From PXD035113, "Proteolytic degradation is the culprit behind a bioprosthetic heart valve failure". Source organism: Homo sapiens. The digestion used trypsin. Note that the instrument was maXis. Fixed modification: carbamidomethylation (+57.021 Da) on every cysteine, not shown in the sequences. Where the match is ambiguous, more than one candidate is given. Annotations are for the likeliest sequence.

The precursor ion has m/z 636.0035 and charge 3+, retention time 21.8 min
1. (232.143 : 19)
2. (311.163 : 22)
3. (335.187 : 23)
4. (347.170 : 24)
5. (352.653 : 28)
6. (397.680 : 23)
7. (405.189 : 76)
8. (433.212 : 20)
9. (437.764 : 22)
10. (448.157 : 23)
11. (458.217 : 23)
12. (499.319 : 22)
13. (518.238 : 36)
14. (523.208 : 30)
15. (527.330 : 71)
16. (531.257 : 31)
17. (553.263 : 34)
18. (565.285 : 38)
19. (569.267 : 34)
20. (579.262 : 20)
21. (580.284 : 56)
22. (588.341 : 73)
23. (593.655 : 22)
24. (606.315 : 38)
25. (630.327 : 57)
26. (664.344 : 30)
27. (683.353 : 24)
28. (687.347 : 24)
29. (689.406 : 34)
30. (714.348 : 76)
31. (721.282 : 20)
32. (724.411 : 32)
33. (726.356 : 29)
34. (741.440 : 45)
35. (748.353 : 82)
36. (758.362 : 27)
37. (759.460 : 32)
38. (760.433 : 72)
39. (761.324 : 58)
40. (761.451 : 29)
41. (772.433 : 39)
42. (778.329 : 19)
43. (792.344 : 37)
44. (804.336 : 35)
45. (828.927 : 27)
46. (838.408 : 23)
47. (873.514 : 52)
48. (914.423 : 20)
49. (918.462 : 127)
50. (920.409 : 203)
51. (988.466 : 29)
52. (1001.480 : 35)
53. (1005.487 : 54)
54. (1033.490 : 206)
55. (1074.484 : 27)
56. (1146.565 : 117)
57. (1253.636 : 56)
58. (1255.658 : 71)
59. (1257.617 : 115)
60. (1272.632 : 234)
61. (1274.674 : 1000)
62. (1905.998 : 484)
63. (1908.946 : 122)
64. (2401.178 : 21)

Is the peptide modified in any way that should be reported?
Reportable modification: yes; deamidation on N16.

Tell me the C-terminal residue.
Arginine (R)

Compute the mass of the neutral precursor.
It comes to 1904.989 Da, via (m/z − 1.00728) × 3.

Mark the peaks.
232.143 [y2 +GR]; 347.170 [y3 +N[Deamidated]]; 588.341 [y5 +LK]; 689.406 [y6 +T]; 760.433 [y7 +A]; 873.514 [y8 +I]; 523.208 [b5]; 792.344 [b8 +PTA]; 920.409 [b9 +Q]; 1033.490 [b10 +L]; 1146.565 [b11 +I]; 565.285 [b11-NH3++]; 828.927 [b16-H2O++]; 630.327 [precursor-NH3+++]; 1905.998 [precursor]

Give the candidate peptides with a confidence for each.
AGPHCPTAQLIATLKN[Deamidated]GR - firm, 98%

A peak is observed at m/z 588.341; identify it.
m/z 588.341 is y5: the last 5 residues (LKNGR), charge 1+.

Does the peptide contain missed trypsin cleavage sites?
1, C-terminal to K15.

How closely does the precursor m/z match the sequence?
The m/z calculates to 636.0036, so the error is -0.2 ppm.